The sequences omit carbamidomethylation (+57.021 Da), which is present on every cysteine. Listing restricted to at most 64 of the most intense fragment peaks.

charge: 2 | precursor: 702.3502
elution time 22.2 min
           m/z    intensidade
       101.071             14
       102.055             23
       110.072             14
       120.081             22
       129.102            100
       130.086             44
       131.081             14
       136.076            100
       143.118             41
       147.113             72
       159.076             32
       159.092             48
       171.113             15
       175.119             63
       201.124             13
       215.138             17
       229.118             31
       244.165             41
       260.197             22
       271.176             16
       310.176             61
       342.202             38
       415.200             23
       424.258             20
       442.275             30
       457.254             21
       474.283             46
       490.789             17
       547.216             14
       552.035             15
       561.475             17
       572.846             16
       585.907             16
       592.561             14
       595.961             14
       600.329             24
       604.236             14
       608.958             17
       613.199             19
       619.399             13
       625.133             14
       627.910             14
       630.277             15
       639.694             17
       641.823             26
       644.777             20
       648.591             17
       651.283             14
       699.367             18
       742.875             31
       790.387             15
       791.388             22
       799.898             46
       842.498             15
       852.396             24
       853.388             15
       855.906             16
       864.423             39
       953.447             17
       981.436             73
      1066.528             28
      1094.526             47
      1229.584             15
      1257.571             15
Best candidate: YRQQFEELYK (highly likely, 90%)
Elemental formula: C65H94N16O19
Precursor error: -1.6 ppm
Matched intensity: 37%
Bond coverage: 4 of 9
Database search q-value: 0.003
Taxon: Homo sapiens
Neutral mass: 1402.686 Da
Ion assignments:
ion	m/z
Imm-Q	101.071
Imm-E	102.055
Imm-F	120.081
y(1)-H2O	129.102
y(1)-NH3	130.086
Imm-Y	136.076
y(1)	147.113
y(2)	310.176
b(6)	852.396
a(7)	953.447
b(7)	981.436
y(8)-H2O	1066.528
b(8)	1094.526
a(9)	1229.584
b(9)	1257.571

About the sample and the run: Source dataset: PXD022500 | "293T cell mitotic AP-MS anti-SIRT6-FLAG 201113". Organism: Homo sapiens. Sample conditions: strain: HEK293T; material: cells; treatment: paclitaxel (mitotic arrest); time: mitosis; medium: DMEM with 10% fetal bovine serum; extract: anti-FLAG immunoprecipitation, in-gel digest. The digest was prepared with trypsin. Precursors were fragmented using HCD; instrument: Q Exactive HF.